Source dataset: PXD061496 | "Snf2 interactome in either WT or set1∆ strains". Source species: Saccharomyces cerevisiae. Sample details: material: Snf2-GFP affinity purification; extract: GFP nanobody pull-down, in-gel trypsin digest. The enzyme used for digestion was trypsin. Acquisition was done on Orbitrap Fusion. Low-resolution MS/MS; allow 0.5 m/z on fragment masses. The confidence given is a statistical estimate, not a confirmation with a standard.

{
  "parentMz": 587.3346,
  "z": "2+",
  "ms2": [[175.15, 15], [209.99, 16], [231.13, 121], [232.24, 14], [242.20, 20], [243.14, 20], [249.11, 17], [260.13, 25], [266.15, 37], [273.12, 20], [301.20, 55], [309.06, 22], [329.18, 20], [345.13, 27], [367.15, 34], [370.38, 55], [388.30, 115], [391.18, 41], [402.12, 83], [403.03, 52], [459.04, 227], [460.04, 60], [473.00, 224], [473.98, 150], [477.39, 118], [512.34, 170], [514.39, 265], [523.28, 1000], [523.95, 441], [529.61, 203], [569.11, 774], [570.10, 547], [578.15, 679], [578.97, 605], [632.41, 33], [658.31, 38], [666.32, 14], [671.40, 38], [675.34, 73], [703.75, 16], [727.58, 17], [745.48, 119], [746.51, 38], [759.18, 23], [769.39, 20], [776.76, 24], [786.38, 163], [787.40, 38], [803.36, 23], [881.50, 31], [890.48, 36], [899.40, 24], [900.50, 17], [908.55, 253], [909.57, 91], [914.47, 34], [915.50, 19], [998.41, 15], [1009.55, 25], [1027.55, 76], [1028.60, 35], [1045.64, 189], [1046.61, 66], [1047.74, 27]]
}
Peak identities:
260.13: y2
388.30: y3
632.41: y5
745.48: y6
908.55: y7
1045.64: y8
523.28: y8^2
266.15: b2
671.40: b5
786.38: b6
914.47: b7
242.20: y2-H2O
370.38: y3-H2O
890.48: y7-H2O
249.11: b2-NH3
769.39: b6-NH3
1009.55: b8-H2O
578.15: precursor-H2O^2
746.51: y6 M+1
787.40: b6 M+1
909.57: y7 M+1
915.50: b7 M+1
1046.61: y8 M+1
Likeliest peptide: KHYLEDKLK, 99%
Modified residues: none | Elemental formula: C54H88N14O15 | Calculated mass: 1172.6554 Da | Bond coverage: 7 of 8 | Protein's organism: Saccharomyces cerevisiae | Observed mass: 1172.655 Da | Order not shown by the fragments: L8-K9